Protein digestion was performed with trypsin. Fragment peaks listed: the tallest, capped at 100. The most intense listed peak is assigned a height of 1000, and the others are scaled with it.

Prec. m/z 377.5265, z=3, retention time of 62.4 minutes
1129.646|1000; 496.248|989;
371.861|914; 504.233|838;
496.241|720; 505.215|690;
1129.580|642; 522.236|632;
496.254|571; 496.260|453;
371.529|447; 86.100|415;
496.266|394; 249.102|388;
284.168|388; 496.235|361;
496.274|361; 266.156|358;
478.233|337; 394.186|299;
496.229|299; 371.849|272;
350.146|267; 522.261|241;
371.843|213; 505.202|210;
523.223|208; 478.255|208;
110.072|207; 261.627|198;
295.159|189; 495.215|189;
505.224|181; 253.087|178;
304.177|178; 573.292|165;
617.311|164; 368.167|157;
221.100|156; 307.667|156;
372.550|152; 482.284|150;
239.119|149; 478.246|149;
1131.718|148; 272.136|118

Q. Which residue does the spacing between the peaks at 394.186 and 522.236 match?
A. The peaks are 128.050 apart, matching glutamine (Q) with residue mass 128.059.

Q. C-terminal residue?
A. Lysine, i.e. K.

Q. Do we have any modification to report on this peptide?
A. None to report.

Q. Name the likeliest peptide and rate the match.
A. QHQQIPDHK
Estimated confidence: 90%

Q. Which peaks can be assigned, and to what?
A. 284.168 [y2] | 496.254 [y4] | 394.186 [b3] | 522.236 [b4] | 261.627 [b4++] | 478.246 [y4-H2O] | 249.102 [b2-NH3] | 504.233 [b4-H2O] | 505.215 [b4-NH3] | 617.311 [b5-H2O] | 371.529 [precursor-H2O+++] | 371.849 [precursor-NH3+++] | 350.146 [int(PDH)] | 110.072 [imm H]

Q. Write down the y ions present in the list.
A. y2 and y4.

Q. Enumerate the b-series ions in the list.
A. b3 and b4.